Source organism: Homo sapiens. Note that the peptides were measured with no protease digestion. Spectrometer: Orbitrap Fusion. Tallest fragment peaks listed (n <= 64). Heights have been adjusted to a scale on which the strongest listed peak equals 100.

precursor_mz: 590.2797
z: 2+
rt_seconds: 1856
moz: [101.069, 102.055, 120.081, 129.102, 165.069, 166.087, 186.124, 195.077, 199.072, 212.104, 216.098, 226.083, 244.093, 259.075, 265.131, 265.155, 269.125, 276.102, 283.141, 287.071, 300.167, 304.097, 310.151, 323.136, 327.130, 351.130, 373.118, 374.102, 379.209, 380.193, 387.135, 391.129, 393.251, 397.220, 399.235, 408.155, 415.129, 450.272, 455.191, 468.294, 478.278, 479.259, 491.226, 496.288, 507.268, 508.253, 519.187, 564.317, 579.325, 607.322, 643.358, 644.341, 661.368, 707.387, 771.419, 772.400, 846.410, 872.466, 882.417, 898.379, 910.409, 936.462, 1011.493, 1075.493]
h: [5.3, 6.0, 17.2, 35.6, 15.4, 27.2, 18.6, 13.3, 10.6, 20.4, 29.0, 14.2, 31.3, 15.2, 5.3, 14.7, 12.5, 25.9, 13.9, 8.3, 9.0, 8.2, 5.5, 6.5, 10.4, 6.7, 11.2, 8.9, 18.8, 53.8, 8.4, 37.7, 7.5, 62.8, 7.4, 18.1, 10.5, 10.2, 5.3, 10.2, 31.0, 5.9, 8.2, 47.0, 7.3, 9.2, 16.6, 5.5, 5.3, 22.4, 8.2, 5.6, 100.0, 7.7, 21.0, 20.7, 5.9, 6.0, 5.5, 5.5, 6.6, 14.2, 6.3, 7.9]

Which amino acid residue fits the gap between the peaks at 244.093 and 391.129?
Observed difference: 147.036. Matching residue: methionine (M) with oxidation. Residue mass: 147.035.

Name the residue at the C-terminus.
Phenylalanine [F].

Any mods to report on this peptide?
Yes. What should be reported: oxidation on M3.

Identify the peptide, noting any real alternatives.
NEM(+15.99)QPNGKVF
Chance of being right: 0.99
Runners-up: none

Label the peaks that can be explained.
661.368 -> y6; 397.220 -> int PNGK; 496.288 -> int PNGKV; 391.129 -> b3; 244.093 -> b2; 216.098 -> a2; 166.087 -> y1; 772.400 -> y7-17; 120.081 -> immonium F; 519.187 -> b4; 265.155 -> y2; 936.462 -> y8; 226.083 -> b2-18; 269.125 -> int PNG; 373.118 -> b3-18; 327.130 -> b3-64; 450.272 -> y4; 300.167 -> int NGK; 374.102 -> b3-17; 393.251 -> y3; 399.235 -> int NGKV; 102.055 -> immonium E; 872.466 -> y8-64; 644.341 -> y6-17; 898.379 -> b8-17; 564.317 -> y5; 455.191 -> b4-64